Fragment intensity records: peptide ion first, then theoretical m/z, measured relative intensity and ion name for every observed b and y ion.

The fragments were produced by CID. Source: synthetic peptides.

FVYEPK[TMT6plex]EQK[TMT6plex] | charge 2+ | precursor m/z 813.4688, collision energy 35
544.347  100 "y5++";
690.400  43 "y7++";
608.869  27 "y6++";
1087.688  15 "y5";
504.334  8 "y2";
376.276  7 "y1";
633.377  5 "y3";
636.303  3 "b5";
1122.603  3 "b7";
247.144  2 "b2";
410.207  2 "b3";
993.561  2 "b6";
1216.730  2 "y6";
1250.662  2 "b8";
539.250  1 "b4";
739.935  1 "y8++";
990.635  1 "y4"

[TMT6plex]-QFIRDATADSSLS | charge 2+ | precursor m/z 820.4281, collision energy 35
624.333  100 "b9++";
767.907  67 "b12++";
711.365  42 "b11++";
667.849  16 "b10++";
889.509  12 "b5";
618.381  10 "b3";
566.819  5 "b8++";
358.229  4 "b1";
531.301  4 "b7++";
680.310  4 "y7";
751.347  4 "y8";
774.482  4 "b4";
1022.475  4 "y10";
1282.627  4 "y12";
505.297  3 "b2";
960.546  3 "b6";
1061.594  3 "b7";
1135.559  3 "y11";
1247.658  3 "b9";
1421.722  3 "b11";
480.777  1 "b6++";
508.225  1 "y5";
568.283  1 "y11++";
1132.631  1 "b8"

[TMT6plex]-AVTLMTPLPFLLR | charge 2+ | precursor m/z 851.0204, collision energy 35
745.448  100 "b5";
1087.633  97 "y9";
614.407  85 "b4";
1301.765  83 "y11";
956.593  74 "y8";
501.323  60 "b3";
400.276  53 "b2";
1056.632  49 "b8";
1400.833  47 "y12";
1200.717  46 "y10";
301.207  42 "b1";
645.408  28 "y5";
855.545  28 "y7";
1526.922  10 "b12";
401.287  7 "y3";
1300.754  6 "b10";
1413.838  5 "b11";
758.492  4 "y6";
943.548  2 "b7";
288.203  1 "y2";
1153.685  1 "b9"

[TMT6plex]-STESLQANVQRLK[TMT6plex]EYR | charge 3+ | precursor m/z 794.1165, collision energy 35
1022.084  100 "b14++";
1103.615  34 "b15++";
338.182  24 "y2";
917.528  23 "y13++";
778.933  13 "b12++";
1032.574  13 "y15++";
957.562  10 "b13++";
547.292  9 "b3";
722.391  7 "b11++";
875.467  7 "b6";
634.325  5 "b4";
753.441  5 "y10++";
982.050  5 "y14++";
747.409  4 "b5";
937.567  4 "y5";
946.504  4 "b7";
1060.547  4 "b8";
717.923  3 "y9++";
874.012  3 "y12++";
317.202  2 "b1";
660.901  2 "y8++";
817.470  2 "y11++";
824.483  2 "y4";
1093.668  2 "y6";
1159.616  2 "b9";
418.250  1 "b2";
1287.674  1 "b10"

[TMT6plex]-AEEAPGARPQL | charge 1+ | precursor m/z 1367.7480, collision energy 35
809.463  100 "y8";
938.505  49 "y9";
1011.542  40 "b8";
630.330  30 "b4";
559.292  20 "b3";
738.426  18 "y7";
1236.653  18 "b10";
855.441  13 "b7";
784.404  7 "b6";
430.250  6 "b2";
584.352  3 "y5";
1067.548  3 "y10";
513.314  2 "y4";
641.373  2 "y6";
727.382  2 "b5";
1108.595  2 "b9"

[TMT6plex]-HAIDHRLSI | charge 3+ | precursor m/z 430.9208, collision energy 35
313.193  100 "y5++";
333.692  77 "b4++";
438.266  72 "b2";
625.378  62 "y5";
740.405  62 "y6";
367.229  51 "b1";
666.377  49 "b4";
370.706  45 "y6++";
580.330  36 "b8++";
480.272  25 "b6++";
488.319  25 "y4";
551.350  25 "b3";
219.134  17 "y2";
402.222  17 "b5++";
536.814  17 "b7++";
276.179  15 "b3++";
462.767  11 "y8++";
132.102  4 "y1";
184.118  4 "b1++";
853.489  4 "y7"

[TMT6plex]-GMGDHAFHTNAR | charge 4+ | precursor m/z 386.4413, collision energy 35
364.173  100 "b5++";
399.692  100 "b6++";
590.281  74 "b4";
318.495  37 "y8+++";
373.191  37 "y6++";
361.506  32 "b8+++";
461.247  32 "y4";
360.199  26 "y3";
408.709  21 "y7++";
473.226  21 "b7++";
541.756  21 "b8++";
231.127  16 "y4++";
246.156  16 "y2";
375.844  16 "y10+++";
395.189  16 "b9+++";
418.232  16 "b2";
475.254  16 "b3";
433.203  11 "b10+++";
456.882  11 "b11+++";
477.239  11 "y8++";
299.656  5 "y5++";
592.279  5 "b9++"

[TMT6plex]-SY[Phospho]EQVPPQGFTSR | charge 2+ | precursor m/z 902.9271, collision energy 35
889.453  100 "y8";
916.401  64 "b5";
817.333  39 "b4";
689.274  9 "b3";
792.400  8 "y7";
988.521  7 "y9";
1116.580  6 "y10";
567.289  5 "y5";
1013.454  4 "b6";
1238.566  4 "b8";
510.267  2 "y4";
695.347  2 "y6";
1245.622  2 "y11";
1442.656  2 "b10";
317.202  1 "b1";
363.199  1 "y3";
558.793  1 "y10++";
560.232  1 "b2";
744.830  1 "y12++";
1295.587  1 "b9";
1488.652  1 "y12";
1630.735  1 "b12"

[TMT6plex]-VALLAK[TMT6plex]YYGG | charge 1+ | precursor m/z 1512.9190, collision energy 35
1054.739  100 "b6";
1217.802  91 "b7";
1380.865  68 "b8";
1437.887  28 "b9";
1184.688  27 "y9";
626.444  19 "b4";
697.481  18 "b5";
816.445  15 "y5";
887.482  15 "y6";
513.360  13 "b3";
1000.567  12 "y7";
1113.651  10 "y8"

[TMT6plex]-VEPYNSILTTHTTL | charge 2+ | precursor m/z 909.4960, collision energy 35
843.949  100 "b13++";
793.425  81 "b12++";
1145.640  25 "b8";
742.901  23 "b11++";
786.436  20 "y7";
1032.556  20 "b7";
1246.688  18 "b9";
1347.736  16 "b10";
458.281  12 "b2";
471.256  8 "y4";
673.352  8 "y6";
832.440  8 "b5";
1360.711  8 "y12";
919.472  7 "b6";
572.304  5 "y5";
718.397  3 "b4";
329.239  2 "b1";
555.334  2 "b3";
680.859  2 "y12++";
745.380  2 "y13++";
986.552  2 "y9";
1489.753  2 "y13";
550.801  1 "y10++";
1100.595  1 "y10";
1484.795  1 "b11"

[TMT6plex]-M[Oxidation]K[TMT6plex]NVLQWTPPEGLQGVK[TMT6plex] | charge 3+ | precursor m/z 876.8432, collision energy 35
577.343  100 "y9++";
738.426  100 "b8++";
1153.678  80 "y9";
841.477  52 "y13++";
687.902  30 "b7++";
1475.844  26 "b8";
1056.625  24 "y8";
830.530  20 "y6";
594.862  19 "b6++";
376.276  17 "y1";
1127.127  15 "b16++";
627.866  13 "y10++";
835.479  13 "b10++";
848.506  11 "b3";
985.053  11 "b13++";
1049.082  11 "b14++";
1126.662  9 "y16++";
532.366  7 "y3";
660.424  7 "y4";
773.508  7 "y5";
900.000  7 "b11++";
1060.659  7 "b5";
1254.725  7 "y10";
1374.797  7 "b7";
474.291  6 "b4++";
528.816  6 "y8++";
720.906  6 "y11++";
784.935  6 "y12++";
786.952  6 "b9++";
959.572  6 "y7";
1077.593  6 "b15++";
1188.718  6 "b6";
1440.805  6 "y11";
377.206  4 "b1";
734.464  4 "b2";
928.511  4 "b12++";
475.344  2 "y2";
530.833  2 "b5++";
947.575  2 "b4"

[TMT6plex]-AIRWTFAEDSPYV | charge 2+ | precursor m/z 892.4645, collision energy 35
660.351  100 "b9++";
833.925  27 "b12++";
703.867  13 "b10++";
1406.727  12 "b10";
1319.695  11 "b9";
602.837  10 "b8++";
752.393  10 "b11++";
378.202  5 "y3";
1075.625  4 "b7";
1204.668  4 "b8";
857.519  3 "b5";
1004.588  3 "b6";
465.234  2 "y4";
538.316  2 "b7++";
570.393  2 "b3";
756.472  2 "b4";
281.150  1 "y2";
685.822  1 "y11++";
1370.638  1 "y11";
1483.722  1 "y12"

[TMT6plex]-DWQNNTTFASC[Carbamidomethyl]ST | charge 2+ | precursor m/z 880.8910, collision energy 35
1236.585  100 "b8";
1307.622  78 "b9";
1089.516  72 "b7";
345.197  50 "b1";
773.313  50 "y7";
988.404  44 "y9";
1416.585  39 "y12";
672.266  33 "y6";
1394.654  33 "b10";
525.197  28 "y5";
659.335  22 "b3";
454.160  17 "y4";
887.421  17 "b5";
1102.447  17 "y10";
367.128  11 "y3";
531.276  6 "b2";
1554.684  6 "b11"